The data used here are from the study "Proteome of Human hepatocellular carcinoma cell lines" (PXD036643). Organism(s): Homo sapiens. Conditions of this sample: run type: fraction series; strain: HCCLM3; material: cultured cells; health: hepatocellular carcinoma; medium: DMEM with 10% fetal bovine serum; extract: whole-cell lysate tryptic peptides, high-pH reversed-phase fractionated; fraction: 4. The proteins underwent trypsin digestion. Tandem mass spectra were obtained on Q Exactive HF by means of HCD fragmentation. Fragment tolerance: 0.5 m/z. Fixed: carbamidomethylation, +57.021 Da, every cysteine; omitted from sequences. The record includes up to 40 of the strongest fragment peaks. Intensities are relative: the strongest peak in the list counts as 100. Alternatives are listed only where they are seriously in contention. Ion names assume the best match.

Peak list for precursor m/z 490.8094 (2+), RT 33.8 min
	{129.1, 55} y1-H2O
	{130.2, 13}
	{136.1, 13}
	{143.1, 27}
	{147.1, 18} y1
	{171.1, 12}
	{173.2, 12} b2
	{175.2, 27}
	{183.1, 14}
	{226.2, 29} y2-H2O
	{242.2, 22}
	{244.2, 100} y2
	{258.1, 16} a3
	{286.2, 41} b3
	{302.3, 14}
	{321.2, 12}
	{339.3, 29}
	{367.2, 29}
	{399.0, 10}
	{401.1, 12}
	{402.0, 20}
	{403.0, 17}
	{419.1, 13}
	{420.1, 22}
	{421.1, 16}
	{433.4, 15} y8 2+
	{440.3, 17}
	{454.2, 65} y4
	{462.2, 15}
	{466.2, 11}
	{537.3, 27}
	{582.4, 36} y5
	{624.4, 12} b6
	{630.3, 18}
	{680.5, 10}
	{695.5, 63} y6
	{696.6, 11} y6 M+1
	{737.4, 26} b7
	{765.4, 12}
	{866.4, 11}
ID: DGILKPLPK
Match probability: 0.99
Modifications: none
Molecular formula: C46H81N11O12
Matched intensity: 53%
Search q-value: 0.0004
Organism: Homo sapiens
Neutral mass: 979.604 Da